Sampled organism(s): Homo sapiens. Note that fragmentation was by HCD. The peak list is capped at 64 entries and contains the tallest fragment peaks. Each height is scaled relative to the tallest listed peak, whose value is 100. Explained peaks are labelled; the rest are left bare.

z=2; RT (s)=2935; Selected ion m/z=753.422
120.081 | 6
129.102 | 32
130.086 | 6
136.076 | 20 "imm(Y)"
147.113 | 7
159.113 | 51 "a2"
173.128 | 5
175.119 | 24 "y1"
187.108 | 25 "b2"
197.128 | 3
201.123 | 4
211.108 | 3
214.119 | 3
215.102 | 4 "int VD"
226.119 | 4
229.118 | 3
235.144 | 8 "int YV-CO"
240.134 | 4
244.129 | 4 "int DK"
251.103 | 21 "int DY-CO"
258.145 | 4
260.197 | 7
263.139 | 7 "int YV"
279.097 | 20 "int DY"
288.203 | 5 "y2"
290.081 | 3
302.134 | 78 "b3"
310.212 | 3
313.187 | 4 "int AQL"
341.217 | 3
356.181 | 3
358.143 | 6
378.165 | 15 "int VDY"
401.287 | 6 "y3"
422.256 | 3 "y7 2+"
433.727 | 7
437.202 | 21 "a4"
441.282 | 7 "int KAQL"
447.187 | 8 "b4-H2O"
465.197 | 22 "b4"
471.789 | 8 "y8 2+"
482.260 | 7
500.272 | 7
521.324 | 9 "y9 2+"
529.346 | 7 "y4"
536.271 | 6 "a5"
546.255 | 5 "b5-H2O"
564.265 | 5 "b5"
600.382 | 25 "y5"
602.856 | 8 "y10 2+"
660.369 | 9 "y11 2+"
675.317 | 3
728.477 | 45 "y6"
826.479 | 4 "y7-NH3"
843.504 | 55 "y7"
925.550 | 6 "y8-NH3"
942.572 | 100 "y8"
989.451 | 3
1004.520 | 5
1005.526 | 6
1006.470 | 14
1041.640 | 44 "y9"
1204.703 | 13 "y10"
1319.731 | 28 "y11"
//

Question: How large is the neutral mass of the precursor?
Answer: It comes to 1504.829 Da, via (m/z − 1.00728) × 2.

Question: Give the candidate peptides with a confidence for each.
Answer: SVDYVVDKAQLLR
Confidence: firm, 99%

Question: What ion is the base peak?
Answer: The ion at m/z 942.572 is y8, corresponding to the last 8 residues (VDKAQLLR), charge 1+.